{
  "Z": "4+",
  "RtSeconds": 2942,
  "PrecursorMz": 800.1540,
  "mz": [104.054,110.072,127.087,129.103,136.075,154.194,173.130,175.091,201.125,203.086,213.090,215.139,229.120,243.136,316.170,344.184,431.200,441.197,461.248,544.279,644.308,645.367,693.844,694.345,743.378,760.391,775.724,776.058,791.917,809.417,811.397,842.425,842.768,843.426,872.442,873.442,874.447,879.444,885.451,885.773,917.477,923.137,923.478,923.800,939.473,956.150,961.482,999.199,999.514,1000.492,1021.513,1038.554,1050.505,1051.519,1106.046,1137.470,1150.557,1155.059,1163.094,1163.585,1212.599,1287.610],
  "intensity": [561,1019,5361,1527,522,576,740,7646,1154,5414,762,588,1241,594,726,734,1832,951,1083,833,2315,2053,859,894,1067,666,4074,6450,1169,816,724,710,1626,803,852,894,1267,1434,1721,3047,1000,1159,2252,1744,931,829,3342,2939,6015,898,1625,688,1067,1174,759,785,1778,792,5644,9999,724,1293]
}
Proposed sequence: AMLDIETVPKEQVEEVVHEFNDALQTGR
Match probability: 99%
Modified residues: none | Theoretical neutral mass: 3196.5710 Da | Precursor mass error: +5.0 ppm | Explained intensity: 58% | Cleavages seen: 17 of 27 | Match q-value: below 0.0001 | Protein: Flagellar motor switch protein FliG (fliG, A0A4P6HRB4) | Protein positions: 41-68 | Precursor neutral mass: 3196.587 Da
Ion assignments:
175.091  a2
776.058  y20^3+i
1163.094  y20^2
203.086  b2
775.724  y20^3
961.482  y25^3
644.308  y11^2
923.478  y24^3+i
645.367  y6
431.200  b4
1150.557  y10
885.451  y23^3
1021.513  y9
1287.610  y11
874.447  y8
229.120  internal LD
923.137  y24^3
201.125  internal TV
461.248  y4
1050.505  y18^2
743.378  y13^2
110.072  H immonium
694.345  y12^2+i
873.442  b8
693.844  y12^2
544.279  b5
1106.046  y19-17^2
173.130  internal TV-28
344.184  internal IET
316.170  b3
1212.599  y21^2
842.425  y22^3
760.391  y7
243.136  internal IE
215.139  internal IE-28
104.054  M immonium

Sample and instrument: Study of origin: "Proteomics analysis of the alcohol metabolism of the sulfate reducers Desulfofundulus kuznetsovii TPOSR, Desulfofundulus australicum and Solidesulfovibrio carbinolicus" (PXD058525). Conditions of this sample: material: cells; genotype: wild type; treatment: electron donor: methanol; dose: 20 mM; medium: sulfate basal medium with cobalt and vitamin B12; time: mid-exponential phase. Protein cleavage by trypsin. Mass spectrometer Orbitrap Exploris 480, fragmentation HCD.